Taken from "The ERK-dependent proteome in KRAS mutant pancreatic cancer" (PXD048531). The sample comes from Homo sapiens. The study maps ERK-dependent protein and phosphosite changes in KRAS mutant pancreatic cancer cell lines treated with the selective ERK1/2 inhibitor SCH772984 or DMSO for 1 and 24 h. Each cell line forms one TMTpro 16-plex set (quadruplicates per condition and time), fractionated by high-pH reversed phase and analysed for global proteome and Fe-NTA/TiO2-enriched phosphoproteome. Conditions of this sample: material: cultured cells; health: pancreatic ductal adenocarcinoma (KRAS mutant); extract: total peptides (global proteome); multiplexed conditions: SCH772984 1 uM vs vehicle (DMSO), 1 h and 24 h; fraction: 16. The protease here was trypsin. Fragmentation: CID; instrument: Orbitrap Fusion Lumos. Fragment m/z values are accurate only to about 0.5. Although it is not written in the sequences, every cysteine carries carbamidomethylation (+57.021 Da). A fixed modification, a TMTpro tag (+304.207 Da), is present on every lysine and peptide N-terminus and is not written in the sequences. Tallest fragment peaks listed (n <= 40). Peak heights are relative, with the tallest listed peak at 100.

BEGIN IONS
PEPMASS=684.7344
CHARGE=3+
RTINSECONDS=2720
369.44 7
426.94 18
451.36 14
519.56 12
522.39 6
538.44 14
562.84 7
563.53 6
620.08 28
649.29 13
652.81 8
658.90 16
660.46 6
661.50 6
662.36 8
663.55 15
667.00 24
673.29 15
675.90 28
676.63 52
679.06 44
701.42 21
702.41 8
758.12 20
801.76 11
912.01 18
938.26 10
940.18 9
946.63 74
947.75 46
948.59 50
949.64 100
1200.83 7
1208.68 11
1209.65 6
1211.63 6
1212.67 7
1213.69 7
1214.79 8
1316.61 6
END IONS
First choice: KDNASNIYSK
Confidence: high, 99%
PTMs: only the fixed ones
Chemical formula: C72[13C]21H153N17[15N]6O27
Bond coverage: 8 of 9
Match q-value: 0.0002
From protein: Golgin subfamily A member 5 (GOLGA5, Q8TBA6)
Location: 29-38
Species: Homo sapiens
Neutral mass: 2051.181 Da
Peak identities: b1^2+ = 369.44; b2^2+ = 426.94; y1 = 451.36; b4^2+ = 519.56; y2 = 538.44; b5^2+ = 562.84; b6^2+ = 620.08; y9-H2O^2+ = 649.29; b7^2+ = 676.63; p-H2O^3+ = 679.06; y3 = 701.42; y3 13C = 702.41; b8^2+ = 758.12; b9^2+ = 801.76; b3-H2O = 948.59; b3-NH3 = 949.64; y8 = 1200.83